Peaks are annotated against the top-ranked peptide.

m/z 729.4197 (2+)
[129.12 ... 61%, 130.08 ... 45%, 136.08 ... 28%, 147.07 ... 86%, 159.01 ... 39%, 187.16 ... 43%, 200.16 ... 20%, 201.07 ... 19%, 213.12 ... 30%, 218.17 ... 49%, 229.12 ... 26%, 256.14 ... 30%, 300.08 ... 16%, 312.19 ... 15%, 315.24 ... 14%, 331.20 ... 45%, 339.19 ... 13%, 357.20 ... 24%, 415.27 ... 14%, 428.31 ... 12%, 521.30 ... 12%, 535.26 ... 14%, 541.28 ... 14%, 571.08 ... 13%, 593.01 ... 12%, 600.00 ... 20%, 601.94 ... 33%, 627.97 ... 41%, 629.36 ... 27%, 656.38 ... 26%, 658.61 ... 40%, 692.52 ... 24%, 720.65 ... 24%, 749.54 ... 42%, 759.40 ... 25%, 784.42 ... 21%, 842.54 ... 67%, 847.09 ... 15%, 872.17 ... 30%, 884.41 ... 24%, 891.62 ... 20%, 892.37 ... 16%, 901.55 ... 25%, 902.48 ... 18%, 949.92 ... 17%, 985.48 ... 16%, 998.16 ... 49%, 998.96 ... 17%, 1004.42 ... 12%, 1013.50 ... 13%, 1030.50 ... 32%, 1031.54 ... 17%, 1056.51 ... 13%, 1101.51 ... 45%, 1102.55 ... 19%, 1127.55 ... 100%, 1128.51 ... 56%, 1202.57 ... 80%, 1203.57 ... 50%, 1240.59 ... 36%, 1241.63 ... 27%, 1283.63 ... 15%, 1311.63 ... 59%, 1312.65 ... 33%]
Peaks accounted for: 147.07 = y(1) +K | 218.17 = y(2) +A | 331.20 = y(3) +L | 901.55 = y(8) | 1030.50 = y(9) +E | 1101.51 = y(10) +A | 1202.57 = y(11) +T | 601.94 = y(11)^2 | 658.61 = y(12)^2 +I | 256.14 = b(3) +AAI | 357.20 = b(4) +T | 428.31 = b(5) +A | 656.38 = b(7) +EV | 1127.55 = b(11) | 1240.59 = b(12) +L | 1311.63 = b(13) +A | 129.12 = y(1)-18 | 200.16 = y(2)-18 | 629.36 = y(6)-17 | 884.41 = y(8)-17 | 1013.50 = y(9)-17 | 339.19 = b(4)-18 | 1283.63 = a(13) | 784.42 = y(7)-18 or a(8) | 720.65 = precursor-18^2 | 902.48 = y(8) isotope | 1031.54 = y(9) isotope | 1102.55 = y(10) isotope | 1128.51 = b(11) isotope | 1203.57 = y(11) isotope | 1241.63 = b(12) isotope | 1312.65 = b(13) isotope
Likeliest peptide: AAITAEVRLSDLAK
Confidence in the match: firm, 99%
Could also be: nothing close
Formula: C63H112N18O21
Precursor mass error: -0.1 ppm
Explained intensity: 60%
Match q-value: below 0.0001
Neutral mass: 1456.825 Da

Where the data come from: Enzymatic digestion was performed using trypsin. Instrument: Orbitrap Fusion, HCD. Fragment masses are of low resolution, good to about 0.5 m/z.